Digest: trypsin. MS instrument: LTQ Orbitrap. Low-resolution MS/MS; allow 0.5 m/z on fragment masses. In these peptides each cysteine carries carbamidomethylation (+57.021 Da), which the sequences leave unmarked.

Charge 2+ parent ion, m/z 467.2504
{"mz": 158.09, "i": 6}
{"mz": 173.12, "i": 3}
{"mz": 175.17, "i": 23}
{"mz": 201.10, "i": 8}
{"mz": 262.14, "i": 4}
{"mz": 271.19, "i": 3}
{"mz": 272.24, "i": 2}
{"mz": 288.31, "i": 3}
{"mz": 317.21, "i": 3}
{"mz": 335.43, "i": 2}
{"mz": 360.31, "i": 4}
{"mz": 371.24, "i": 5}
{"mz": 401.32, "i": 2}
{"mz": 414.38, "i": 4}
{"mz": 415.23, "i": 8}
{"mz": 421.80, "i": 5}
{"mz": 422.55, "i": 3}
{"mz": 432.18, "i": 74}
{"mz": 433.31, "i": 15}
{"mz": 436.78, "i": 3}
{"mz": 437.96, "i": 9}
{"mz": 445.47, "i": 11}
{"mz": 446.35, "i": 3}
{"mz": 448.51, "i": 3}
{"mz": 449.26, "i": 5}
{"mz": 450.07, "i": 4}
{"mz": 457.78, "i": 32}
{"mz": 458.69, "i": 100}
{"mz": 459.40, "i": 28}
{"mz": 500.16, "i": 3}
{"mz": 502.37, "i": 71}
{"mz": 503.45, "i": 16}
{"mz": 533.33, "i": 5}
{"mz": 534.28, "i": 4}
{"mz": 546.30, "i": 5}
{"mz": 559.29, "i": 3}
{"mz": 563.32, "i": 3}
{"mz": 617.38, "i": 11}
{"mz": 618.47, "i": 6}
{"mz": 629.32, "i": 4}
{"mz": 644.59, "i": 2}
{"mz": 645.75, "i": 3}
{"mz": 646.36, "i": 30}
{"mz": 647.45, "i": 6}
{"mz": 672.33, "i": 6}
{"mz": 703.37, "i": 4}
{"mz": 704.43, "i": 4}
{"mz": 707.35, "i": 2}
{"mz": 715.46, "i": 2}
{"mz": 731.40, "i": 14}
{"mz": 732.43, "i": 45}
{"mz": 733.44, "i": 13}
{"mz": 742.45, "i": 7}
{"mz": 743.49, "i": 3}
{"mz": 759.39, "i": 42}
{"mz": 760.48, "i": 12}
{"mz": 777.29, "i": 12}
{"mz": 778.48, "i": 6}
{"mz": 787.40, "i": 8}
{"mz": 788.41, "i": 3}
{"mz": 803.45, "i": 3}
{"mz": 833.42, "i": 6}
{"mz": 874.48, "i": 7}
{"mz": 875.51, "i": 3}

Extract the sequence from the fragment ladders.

The neutral mass is 932.486 Da for the 2+ precursor at m/z 467.2504.

y ladder, read from the C-terminal end, beginning with water plus a proton (19.018):
y1 175.17: +156.15 = R
y2 288.31: +113.14 = L/I
y3 401.32: +113.01 = L/I
y4 502.37: +101.05 = T
y5 617.38: +115.01 = D
y6 777.29: +159.91 = C(+57.02)
The last y ion falls 156.20 short of MH+, which corresponds to R

From a start of one proton (1.007), the b ions read from the N-terminal end:
b2 317.21: +316.20 = possibly C(+57.02) + R
b3 432.18: +114.97 = D
b4 533.33: +101.15 = T
b5 646.36: +113.03 = L/I
b6 759.39: +113.03 = L/I
Subtract the last b ion from the whole peptide (MH+, less water): 156.09 = R

The spectrum is assigned to RCDTLIR, calculated mass 932.486 Da. Telling L from I takes more than these masses.

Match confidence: very strong
Marked peaks:
175.17,y1
288.31,y2
401.32,y3
502.37,y4
617.38,y5
777.29,y6
317.21,b2
432.18,b3
533.33,b4
646.36,b5
759.39,b6
158.09,y1-NH3
271.19,y2-NH3
415.23,b3-NH3
629.32,b5-NH3
742.45,b6-NH3
731.40,a6
458.69,prec-H2O 2+
433.31,b3 13C
503.45,y4 13C
618.47,y5 13C
647.45,b5 13C
743.49,b6-NH3 13C
760.48,b6 13C
778.48,y6 13C